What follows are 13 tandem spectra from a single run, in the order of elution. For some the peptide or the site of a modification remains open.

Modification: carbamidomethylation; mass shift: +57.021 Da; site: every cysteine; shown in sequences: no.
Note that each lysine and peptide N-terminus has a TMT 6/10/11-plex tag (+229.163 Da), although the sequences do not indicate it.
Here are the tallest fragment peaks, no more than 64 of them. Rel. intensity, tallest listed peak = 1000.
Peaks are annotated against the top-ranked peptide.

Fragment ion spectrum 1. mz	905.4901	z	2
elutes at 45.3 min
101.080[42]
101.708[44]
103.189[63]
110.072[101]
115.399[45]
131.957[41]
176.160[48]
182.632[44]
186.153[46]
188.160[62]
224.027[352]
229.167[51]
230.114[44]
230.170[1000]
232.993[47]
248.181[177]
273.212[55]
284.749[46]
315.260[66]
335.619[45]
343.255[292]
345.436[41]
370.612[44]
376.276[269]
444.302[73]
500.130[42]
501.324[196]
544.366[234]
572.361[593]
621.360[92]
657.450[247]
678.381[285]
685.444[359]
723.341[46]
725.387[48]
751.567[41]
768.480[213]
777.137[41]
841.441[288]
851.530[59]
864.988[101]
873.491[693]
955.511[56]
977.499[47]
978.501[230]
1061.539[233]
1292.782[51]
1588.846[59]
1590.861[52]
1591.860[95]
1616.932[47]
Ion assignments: 110.072 (imm(H)) | 230.114 (internal-TGA) | 230.170 (tag ion) | 315.260 (a1) | 343.255 (b1) | 376.276 (y1) | 444.302 (b2) | 501.324 (b3) | 544.366 (a4) | 572.361 (b4) | 621.360 (y3) | 657.450 (a5) | 678.381 (y4) | 685.444 (b5) | 768.480 (b6-CH4SO) | 841.441 (y5) | 873.491 (parent-CH4SO++) | 978.501 (y6) | 1061.539 (y7-CH4SO)
Shortlist: {"LTGAIM(+15.99)HYGNMK": "99%"}
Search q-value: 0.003
Order not fixed by the main ion series: N10-M11

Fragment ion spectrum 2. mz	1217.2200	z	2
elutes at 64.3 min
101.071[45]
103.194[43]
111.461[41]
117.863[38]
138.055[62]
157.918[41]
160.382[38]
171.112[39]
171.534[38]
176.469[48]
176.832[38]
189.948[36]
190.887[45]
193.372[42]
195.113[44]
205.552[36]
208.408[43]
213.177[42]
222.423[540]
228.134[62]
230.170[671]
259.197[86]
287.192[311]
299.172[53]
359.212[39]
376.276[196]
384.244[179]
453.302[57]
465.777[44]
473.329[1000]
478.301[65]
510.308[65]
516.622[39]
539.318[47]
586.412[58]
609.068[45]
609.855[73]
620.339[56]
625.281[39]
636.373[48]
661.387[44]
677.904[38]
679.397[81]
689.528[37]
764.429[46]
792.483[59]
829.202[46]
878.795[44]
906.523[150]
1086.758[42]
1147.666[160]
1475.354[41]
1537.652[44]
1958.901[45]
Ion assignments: 101.071 (imm(Q)) | 171.112 (internal-AV) | 195.113 (internal-PP) | 228.134 (internal-LN) | 230.170 (tag ion) | 259.197 (a1) | 287.192 (b1) | 299.172 (internal-QAV) | 376.276 (y1) | 384.244 (b2) | 453.302 (a3) | 473.329 (y2) | 539.318 (internal-PTLNL) | 586.412 (y3) | 620.339 (internal-PPPTLN) | 636.373 (internal-PPTLNL) | 661.387 (b5-H2O) | 679.397 (b5) | 792.483 (b6) | 906.523 (b7) | 1147.666 (b9)
Shortlist: {"GPPPTLNLQAVQAQTTLPK via the M+1 peak": "98%"}
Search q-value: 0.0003
Order not fixed by the main ion series: P3-T5, L8-Q9, A10-T16

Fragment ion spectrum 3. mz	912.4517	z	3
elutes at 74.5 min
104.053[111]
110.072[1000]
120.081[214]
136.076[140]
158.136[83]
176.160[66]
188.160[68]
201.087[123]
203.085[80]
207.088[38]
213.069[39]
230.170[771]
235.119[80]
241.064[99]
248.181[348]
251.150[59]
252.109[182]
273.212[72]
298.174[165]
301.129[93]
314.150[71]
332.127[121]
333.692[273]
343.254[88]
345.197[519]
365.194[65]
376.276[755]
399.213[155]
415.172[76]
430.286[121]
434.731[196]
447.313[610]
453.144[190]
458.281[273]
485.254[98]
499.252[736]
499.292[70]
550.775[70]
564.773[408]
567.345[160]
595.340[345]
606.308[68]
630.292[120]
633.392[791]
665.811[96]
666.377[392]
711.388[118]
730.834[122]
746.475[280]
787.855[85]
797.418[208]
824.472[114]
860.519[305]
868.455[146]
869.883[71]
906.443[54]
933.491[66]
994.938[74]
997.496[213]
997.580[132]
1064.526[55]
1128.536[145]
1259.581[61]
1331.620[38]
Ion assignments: 104.053 (imm(M)) | 110.072 (imm(H)) | 136.076 (imm(Y)) | 201.087 (internal-AE) | 203.085 (internal-AM) | 230.170 (tag ion) | 251.150 (internal-LH) | 252.109 (internal-HN) | 298.174 (b3++) | 301.129 (internal-YH) | 332.127 (internal-MAE) | 333.692 (b4++) | 345.197 (b1) | 365.194 (internal-HNI) | 376.276 (y1) | 399.213 (b5++) | 415.172 (internal-NYH) | 430.286 (a2) | 434.731 (b6++) | 447.313 (y2) | 458.281 (b2) | 485.254 (internal-NIWA) | 499.252 (b7++) | 499.292 (y6++) | 564.773 (b8++) | 567.345 (a3) | 595.340 (b3) | 630.292 (b9++) | 633.392 (y3) | 665.811 (b10++) | 666.377 (b4) | 746.475 (y4) | 797.418 (b5) | 860.519 (y5) | 868.455 (b6) | 997.496 (b7) | 997.580 (y6) | 1128.536 (b8) | 1259.581 (b9)
Shortlist: {"DLHAMAEMMAENYHNIWAK via the M+2 peak": "70%", "DLHAMAEMMAEN(+0.98)YHNIWAK via the M+1 peak": "30%"}
The 1 Da shift has two readings: isotope or deamidation.

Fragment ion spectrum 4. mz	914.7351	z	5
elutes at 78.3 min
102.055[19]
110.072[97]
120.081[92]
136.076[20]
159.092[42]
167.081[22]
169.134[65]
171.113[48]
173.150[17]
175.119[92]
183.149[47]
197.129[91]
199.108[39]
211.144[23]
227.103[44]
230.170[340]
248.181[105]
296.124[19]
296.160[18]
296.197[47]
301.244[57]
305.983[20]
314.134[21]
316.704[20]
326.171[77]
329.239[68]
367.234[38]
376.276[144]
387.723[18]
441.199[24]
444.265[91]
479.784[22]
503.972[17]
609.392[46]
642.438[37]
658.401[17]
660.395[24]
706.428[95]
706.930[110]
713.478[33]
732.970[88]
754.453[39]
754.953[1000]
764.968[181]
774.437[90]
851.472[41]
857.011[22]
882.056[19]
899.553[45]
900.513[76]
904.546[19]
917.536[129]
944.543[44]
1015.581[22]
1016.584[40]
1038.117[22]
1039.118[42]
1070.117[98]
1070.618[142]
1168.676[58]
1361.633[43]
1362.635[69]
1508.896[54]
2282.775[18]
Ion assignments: 102.055 (imm(E)) | 169.134 (internal-PV-CO) | 171.113 (internal-VA) | 175.119 (y1) | 183.149 (internal-LP-CO) | 197.129 (internal-PV) | 199.108 (internal-EP-CO) | 211.144 (internal-LP) | 227.103 (internal-EP) | 230.170 (tag ion) | 296.124 (internal-PSE-H2O) | 296.197 (internal-PVV) | 301.244 (a1) | 314.134 (internal-PSE) | 326.171 (internal-EPV) | 329.239 (b1) | 367.234 (internal-PVVA) | 441.199 (internal-DPID) | 609.392 (internal-PPGK) | 660.395 (b4) | 706.428 (y11++) | 706.930 (y11++ iso1) | 754.953 (y12++) | 764.968 (b11++) | 774.437 (b5) | 857.011 (b13++) | 900.513 (y8) | 904.546 (b14-H2O++) | 917.536 (y15++) | 1015.581 (b8) | 1016.584 (b8 iso1) | 1070.117 (b17++) | 1070.618 (b17++ iso1) | 1508.896 (y12)
Shortlist: {"VM(+15.99)AINLAGVGKPSLPSEPVVALDPIDPPGKPEVISVTR via the M+3 peak": "90%"}
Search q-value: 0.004
Order not fixed by the main ion series: M2-I4, L6-G8, V9-K11, P12-S13, L14-E17, P18-D23, P24-D26, P28-K30, P31-T37

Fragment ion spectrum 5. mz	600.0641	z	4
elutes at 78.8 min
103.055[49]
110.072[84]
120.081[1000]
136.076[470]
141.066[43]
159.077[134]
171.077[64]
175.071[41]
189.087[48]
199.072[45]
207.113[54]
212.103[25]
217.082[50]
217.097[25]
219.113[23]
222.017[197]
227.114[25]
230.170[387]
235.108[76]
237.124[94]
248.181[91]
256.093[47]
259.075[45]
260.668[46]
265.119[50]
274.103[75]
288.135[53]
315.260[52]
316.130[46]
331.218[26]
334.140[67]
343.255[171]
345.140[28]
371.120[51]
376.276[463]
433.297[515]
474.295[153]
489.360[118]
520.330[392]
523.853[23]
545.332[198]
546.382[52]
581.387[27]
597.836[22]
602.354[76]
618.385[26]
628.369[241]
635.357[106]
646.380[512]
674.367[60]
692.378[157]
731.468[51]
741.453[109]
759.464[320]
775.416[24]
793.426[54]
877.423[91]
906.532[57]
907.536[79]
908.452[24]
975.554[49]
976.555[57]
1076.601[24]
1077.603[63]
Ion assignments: 120.081 (imm(F)) | 136.076 (imm(Y)) | 141.066 (internal-AS-H2O) | 159.077 (internal-AS) | 171.077 (internal-ST-H2O) | 189.087 (internal-ST) | 199.072 (internal-DT-H2O) | 207.113 (internal-FS-CO) | 217.082 (internal-DT) | 217.097 (internal-FS-H2O) | 230.170 (tag ion) | 235.108 (internal-FS) | 237.124 (internal-TY-CO) | 256.093 (internal-SAD-H2O) | 260.668 (y3++) | 265.119 (internal-TY) | 274.103 (internal-SAD) | 315.260 (a1) | 343.255 (b1) | 345.140 (internal-ASAD) | 376.276 (y1) | 433.297 (y2) | 474.295 (b2) | 520.330 (y3) | 545.332 (b3) | 618.385 (a4) | 628.369 (b4-H2O) | 635.357 (y4) | 646.380 (b4) | 674.367 (y5-H2O) | 692.378 (y5) | 731.468 (a5) | 741.453 (b5-H2O) | 759.464 (b5) | 775.416 (y6-H2O) | 793.426 (y6) | 906.532 (b6) | 907.536 (b6 iso1) | 908.452 (y7) | 975.554 (b7-H2O) | 976.555 (b7-H2O iso1) | 1076.601 (b8-H2O) | 1077.603 (b8-H2O iso1)
Shortlist: {"LMATLFSTYASADTGDSGK via the M+3 peak": "99%"}
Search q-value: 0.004
Order not fixed by the main ion series: S7-A12

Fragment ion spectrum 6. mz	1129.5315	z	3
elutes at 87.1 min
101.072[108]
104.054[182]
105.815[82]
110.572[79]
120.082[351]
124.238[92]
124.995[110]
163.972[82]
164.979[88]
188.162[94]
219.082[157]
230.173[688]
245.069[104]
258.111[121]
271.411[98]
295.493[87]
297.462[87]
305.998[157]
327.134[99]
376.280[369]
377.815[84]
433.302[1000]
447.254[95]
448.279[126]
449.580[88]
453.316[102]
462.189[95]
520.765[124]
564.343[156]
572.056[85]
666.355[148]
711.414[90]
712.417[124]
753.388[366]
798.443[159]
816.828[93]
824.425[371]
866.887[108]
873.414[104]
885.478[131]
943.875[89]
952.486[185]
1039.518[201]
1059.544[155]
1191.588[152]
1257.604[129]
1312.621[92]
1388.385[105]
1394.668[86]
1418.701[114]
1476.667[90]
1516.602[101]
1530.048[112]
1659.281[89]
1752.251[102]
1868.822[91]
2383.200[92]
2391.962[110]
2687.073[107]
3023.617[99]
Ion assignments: 101.072 (imm(Q)) | 104.054 (imm(M)) | 120.082 (imm(F)) | 219.082 (internal-SM) | 230.173 (tag ion) | 258.111 (internal-QE) | 376.280 (y1) | 433.302 (y2) | 448.279 (b2) | 564.343 (y3) | 666.355 (b4) | 711.414 (y4) | 712.417 (y4 iso1) | 753.388 (b5) | 798.443 (y5) | 824.425 (b6) | 885.478 (y6) | 952.486 (b7) | 1039.518 (b8) | 1059.544 (y8) | 1257.604 (b10) | 1418.701 (y11)
Shortlist: {"FASMSAQSMSSMQESFVEMSSSSFMGK via the M+2 peak": "90%"}
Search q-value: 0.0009
Order not fixed by the main ion series: F1-A2, S3-M4, M9-S10, S11-F16, V17-M19

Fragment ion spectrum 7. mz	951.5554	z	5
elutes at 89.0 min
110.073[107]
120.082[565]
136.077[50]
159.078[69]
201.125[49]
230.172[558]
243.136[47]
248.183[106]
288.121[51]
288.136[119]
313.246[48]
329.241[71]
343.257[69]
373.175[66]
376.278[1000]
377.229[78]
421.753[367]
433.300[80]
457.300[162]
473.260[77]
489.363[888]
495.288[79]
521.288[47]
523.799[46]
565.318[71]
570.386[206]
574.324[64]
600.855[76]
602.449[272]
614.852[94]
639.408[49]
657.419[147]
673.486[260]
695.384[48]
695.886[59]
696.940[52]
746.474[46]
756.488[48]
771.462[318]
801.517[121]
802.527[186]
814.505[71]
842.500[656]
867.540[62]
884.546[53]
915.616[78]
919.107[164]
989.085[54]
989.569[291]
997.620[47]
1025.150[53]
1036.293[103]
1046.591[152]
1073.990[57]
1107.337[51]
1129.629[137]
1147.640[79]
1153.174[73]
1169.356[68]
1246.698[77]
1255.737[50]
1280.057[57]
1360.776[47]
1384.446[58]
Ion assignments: 120.082 (imm(F)) | 159.078 (internal-GT) | 201.125 (internal-LS) | 230.172 (tag ion) | 243.136 (internal-EI) | 288.121 (internal-DAT) | 329.241 (b1) | 373.175 (internal-GTVD) | 376.278 (y1) | 457.300 (b2) | 489.363 (y2) | 570.386 (b3) | 602.449 (y3) | 639.408 (b4-H2O) | 657.419 (b4) | 673.486 (y4) | 771.462 (b5) | 802.527 (y5) | 814.505 (a6) | 842.500 (b6) | 915.616 (y6) | 919.107 (y13++) | 989.569 (b7) | 997.620 (y21+++) | 1025.150 (y15++) | 1046.591 (b8) | 1107.337 (y24+++) | 1129.629 (b9-H2O) | 1147.640 (b9) | 1169.356 (y26+++) | 1246.698 (b10)
Shortlist: {"VQLSNAFGTVDATLDVEIQDKPDKPTGPIVIEALLK via the M+2 peak": "98%"}
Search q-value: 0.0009
Order not fixed by the main ion series: D11-A12, T13-D15, V16-K21, P22-D23, K24-V30

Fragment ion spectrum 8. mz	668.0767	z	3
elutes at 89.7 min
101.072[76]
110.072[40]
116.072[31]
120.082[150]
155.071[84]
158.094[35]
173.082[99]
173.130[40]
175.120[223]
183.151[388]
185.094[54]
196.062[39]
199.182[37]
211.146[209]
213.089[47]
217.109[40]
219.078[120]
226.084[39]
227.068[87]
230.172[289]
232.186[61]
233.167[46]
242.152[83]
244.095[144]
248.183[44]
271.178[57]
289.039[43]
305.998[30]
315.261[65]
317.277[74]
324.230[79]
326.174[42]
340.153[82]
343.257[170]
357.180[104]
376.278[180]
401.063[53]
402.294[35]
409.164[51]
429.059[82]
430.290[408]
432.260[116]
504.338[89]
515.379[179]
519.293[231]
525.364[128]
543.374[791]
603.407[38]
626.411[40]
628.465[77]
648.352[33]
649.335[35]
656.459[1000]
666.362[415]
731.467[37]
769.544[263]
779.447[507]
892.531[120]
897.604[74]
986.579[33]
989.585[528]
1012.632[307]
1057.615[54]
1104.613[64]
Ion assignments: 101.072 (imm(Q)) | 120.082 (imm(F)) | 158.094 (y1-NH3) | 175.120 (y1) | 183.151 (internal-PI-CO) | 185.094 (internal-DP-CO) | 211.146 (internal-PI) | 213.089 (internal-DP) | 230.172 (tag ion) | 242.152 (internal-LQ) | 244.095 (internal-QD) | 271.178 (y2-NH3) | 315.261 (a1) | 324.230 (internal-PIL) | 326.174 (internal-DPI) | 343.257 (b1) | 357.180 (internal-LQD) | 402.294 (a2) | 430.290 (b2) | 432.260 (y4) | 515.379 (a3) | 519.293 (y5) | 525.364 (b3-H2O) | 543.374 (b3) | 628.465 (a4) | 648.352 (y6-H2O) | 649.335 (y6-NH3) | 656.459 (b4) | 666.362 (y6) | 769.544 (b5) | 779.447 (y7) | 892.531 (y8) | 897.604 (b6) | 989.585 (y9) | 1012.632 (b7) | 1104.613 (y10)
Shortlist: {"LSIILQDPILFSGSIR via the M+1 peak": "90%"}
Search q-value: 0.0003
Order not fixed by the main ion series: G13-I15

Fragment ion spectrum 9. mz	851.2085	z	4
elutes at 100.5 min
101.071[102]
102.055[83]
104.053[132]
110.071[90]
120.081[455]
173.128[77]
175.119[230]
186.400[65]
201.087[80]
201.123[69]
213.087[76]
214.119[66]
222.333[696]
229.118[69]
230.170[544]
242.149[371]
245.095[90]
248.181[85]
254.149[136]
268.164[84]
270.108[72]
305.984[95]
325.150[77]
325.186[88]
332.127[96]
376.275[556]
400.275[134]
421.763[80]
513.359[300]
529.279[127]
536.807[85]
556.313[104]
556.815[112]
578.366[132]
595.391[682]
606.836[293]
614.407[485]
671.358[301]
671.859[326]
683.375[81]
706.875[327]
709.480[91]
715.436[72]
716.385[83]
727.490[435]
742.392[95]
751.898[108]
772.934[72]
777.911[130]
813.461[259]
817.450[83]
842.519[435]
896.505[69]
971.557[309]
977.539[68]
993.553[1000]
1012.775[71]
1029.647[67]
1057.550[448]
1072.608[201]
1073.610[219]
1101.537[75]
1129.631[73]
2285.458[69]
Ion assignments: 101.071 (imm(Q)) | 102.055 (imm(E)) | 104.053 (imm(M)) | 175.119 (y1) | 214.119 (internal-AAA) | 230.170 (tag ion) | 242.149 (internal-AAV) | 332.127 (internal-PM(+15.99)S) | 400.275 (b2) | 513.359 (b3) | 529.279 (y9++) | 578.366 (y5-NH3) | 595.391 (y5) | 614.407 (b4) | 709.480 (b5-H2O) | 727.490 (b5) | 813.461 (y7) | 842.519 (b6) | 896.505 (y8-CH4SO) | 971.557 (b7) | 993.553 (y9-CH4SO) | 1057.550 (y9) | 1072.608 (b8) | 1073.610 (b8 iso1) | 1129.631 (b9)
Shortlist: {"AVLTIDETGTEAAAVTVLQMVPM(+15.99)SMPPILR via the M+2 peak": "75%", "AVLTIDETGTEAAAVTVLQ(+0.98)MVPM(+15.99)SMPPILR via the M+1 peak": "15%", "none of these": "10%"}
The 1 Da shift has two readings: isotope or deamidation.

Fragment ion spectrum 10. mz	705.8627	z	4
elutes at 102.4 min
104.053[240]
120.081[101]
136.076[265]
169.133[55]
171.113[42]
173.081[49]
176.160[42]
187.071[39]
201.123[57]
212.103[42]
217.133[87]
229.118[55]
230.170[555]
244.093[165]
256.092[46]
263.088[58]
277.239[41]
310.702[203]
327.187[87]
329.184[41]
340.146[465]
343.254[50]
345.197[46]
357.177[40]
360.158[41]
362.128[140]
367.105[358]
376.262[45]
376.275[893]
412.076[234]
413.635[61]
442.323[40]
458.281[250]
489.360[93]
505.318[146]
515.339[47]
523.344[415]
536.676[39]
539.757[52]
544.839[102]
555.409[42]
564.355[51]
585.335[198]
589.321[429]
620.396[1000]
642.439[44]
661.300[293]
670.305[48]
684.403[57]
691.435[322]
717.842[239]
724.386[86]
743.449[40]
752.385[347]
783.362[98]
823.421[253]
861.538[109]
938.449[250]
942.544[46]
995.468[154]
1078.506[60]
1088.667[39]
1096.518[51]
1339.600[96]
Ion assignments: 104.053 (imm(M)) | 120.081 (imm(F)) | 136.076 (imm(Y)) | 171.113 (internal-AV) | 187.071 (internal-AD) | 201.123 (internal-DL-CO) | 229.118 (internal-DL) | 230.170 (tag ion) | 244.093 (internal-QD) | 263.088 (internal-MM) | 310.702 (y3++) | 343.254 (b1) | 357.177 (internal-QDL) | 360.158 (internal-DLM) | 376.275 (y1) | 458.281 (b2) | 523.344 (y2) | 589.321 (b3) | 620.396 (y3) | 691.435 (y4) | 724.386 (a4) | 752.385 (b4) | 823.421 (b5) | 861.538 (y6) | 938.449 (b6) | 995.468 (b7) | 1078.506 (b8-H2O) | 1096.518 (b8) | 1339.600 (b10)
Shortlist: {"IDMYADGTQDLMMMIAVAPFK via the M+1 peak": "99%"}
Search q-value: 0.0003
Order not fixed by the main ion series: Q9-D10, L11-I15, A16-V17

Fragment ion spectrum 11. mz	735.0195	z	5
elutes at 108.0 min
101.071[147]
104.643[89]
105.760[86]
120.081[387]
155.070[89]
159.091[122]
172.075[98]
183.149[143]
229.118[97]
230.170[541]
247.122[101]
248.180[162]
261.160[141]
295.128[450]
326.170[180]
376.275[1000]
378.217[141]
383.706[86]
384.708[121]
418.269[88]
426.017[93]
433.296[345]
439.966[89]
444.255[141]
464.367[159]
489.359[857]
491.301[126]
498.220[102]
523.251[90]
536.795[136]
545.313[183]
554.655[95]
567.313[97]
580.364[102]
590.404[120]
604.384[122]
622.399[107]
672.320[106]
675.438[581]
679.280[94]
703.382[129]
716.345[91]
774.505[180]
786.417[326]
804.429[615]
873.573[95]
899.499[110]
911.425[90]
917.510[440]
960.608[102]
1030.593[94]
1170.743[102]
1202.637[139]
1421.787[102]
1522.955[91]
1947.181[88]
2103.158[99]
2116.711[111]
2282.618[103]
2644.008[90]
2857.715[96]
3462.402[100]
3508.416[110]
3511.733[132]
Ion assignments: 101.071 (imm(Q)) | 120.081 (imm(F)) | 159.091 (imm(W)) | 229.118 (internal-VE) | 230.170 (tag ion) | 326.170 (internal-PVE) | 376.275 (y1) | 489.359 (y2) | 545.313 (b3) | 567.313 (internal-PVELQ) | 675.438 (y3) | 703.382 (b5) | 774.505 (y4) | 786.417 (b6-H2O) | 804.429 (b6) | 873.573 (y5) | 899.499 (b7-H2O) | 917.510 (b7) | 960.608 (y6) | 1030.593 (b8) | 1170.743 (y8) | 1202.637 (b10)
Shortlist: {"LSDASTLIGDPVELQAVVEGFQPISVVWLK via the M+2 peak": "85%", "none of these": "15%"}
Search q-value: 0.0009
Order not fixed by the main ion series: L1-D3, A4-S5, G9-D10, P11-Q22, P23-I24

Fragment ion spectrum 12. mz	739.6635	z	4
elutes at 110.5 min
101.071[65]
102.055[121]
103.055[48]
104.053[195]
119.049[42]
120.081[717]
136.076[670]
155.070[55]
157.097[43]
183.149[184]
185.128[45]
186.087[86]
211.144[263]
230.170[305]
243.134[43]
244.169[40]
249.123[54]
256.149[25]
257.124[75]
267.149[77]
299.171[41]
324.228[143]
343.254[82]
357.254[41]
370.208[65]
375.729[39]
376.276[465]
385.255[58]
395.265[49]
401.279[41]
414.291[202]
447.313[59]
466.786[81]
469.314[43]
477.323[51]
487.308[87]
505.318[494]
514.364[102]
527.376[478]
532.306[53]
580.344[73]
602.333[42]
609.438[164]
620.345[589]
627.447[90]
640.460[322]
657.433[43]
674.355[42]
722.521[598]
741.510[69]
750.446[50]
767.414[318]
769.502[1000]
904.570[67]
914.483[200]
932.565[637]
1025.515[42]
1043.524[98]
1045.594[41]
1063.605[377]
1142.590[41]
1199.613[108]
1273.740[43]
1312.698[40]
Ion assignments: 101.071 (imm(Q)) | 102.055 (imm(E)) | 104.053 (imm(M)) | 120.081 (imm(F)) | 136.076 (imm(Y)) | 157.097 (internal-GV) | 183.149 (internal-PL-CO) | 185.128 (internal-AI) | 186.087 (internal-GQ) | 211.144 (internal-PL) | 230.170 (tag ion) | 243.134 (internal-IE) | 257.124 (internal-AGQ) | 299.171 (internal-GQL) | 324.228 (internal-PLL) | 343.254 (b1) | 370.208 (internal-LAGQ) | 376.276 (y1) | 395.265 (internal-PLLA) | 414.291 (b2) | 487.308 (y2-H2O) | 505.318 (y2) | 527.376 (b3) | 580.344 (internal-PLLAGQ) | 602.333 (y3-H2O) | 620.345 (y3) | 640.460 (b4) | 741.510 (a5) | 767.414 (y4) | 769.502 (b5) | 904.570 (a6) | 914.483 (y5) | 932.565 (b6) | 1025.515 (y6-H2O) | 1043.524 (y6) | 1045.594 (b7-H2O) | 1063.605 (b7) | 1142.590 (y7) | 1199.613 (y8) | 1273.740 (b9) | 1312.698 (y9)
Shortlist: {"LAIIEYMPLLAGQLGVEFFDEK via the M+1 peak": "90%", "LAIIEYMPLLAGQ(+0.98)LGVEFFDEK": "5%"}
The 1 Da shift has two readings: isotope or deamidation.
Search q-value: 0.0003
Order not fixed by the main ion series: P8-L9, L10-Q13

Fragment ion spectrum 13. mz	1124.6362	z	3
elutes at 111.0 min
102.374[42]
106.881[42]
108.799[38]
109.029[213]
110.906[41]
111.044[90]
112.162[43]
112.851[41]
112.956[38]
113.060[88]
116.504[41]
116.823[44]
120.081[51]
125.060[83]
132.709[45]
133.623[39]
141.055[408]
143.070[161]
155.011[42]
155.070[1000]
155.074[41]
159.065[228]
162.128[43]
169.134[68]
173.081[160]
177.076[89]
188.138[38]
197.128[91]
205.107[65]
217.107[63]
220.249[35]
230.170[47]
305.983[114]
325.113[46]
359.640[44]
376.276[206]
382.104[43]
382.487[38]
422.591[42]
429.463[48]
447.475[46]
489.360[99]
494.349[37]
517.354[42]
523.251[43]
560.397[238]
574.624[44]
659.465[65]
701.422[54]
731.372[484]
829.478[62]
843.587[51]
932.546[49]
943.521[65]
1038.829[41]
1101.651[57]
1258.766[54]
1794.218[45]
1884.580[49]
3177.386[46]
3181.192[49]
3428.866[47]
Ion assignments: 120.081 (imm(F)) | 230.170 (tag ion) | 376.276 (y1) | 489.360 (y2) | 560.397 (y3) | 659.465 (y4) | 701.422 (b5) | 829.478 (b6) | 843.587 (y6) | 943.521 (b7)
Shortlist: {"VAGMLQNFEGNAVAAIAGGLVDAEALVALK via the M+1 peak": "90%"}
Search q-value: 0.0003
Order not fixed by the main ion series: V1-L5, F8-E24, A25-L26

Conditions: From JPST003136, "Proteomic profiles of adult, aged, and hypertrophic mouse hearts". This sample is of Mus musculus origin. The study examines how protein isoform usage in the mouse heart changes with age and with isoproterenol-induced pathological hypertrophy, compared with the fetal gene program. Adult and aged mice of both sexes received saline or isoproterenol by osmotic pump for 7 or 14 days. Left ventricle proteomes were multiplexed with TMT 10-plex. Experimental condition: strain: C57BL/6J; material: heart left ventricle. The enzyme used for digestion was trypsin. Run on Q Exactive, fragmented with HCD.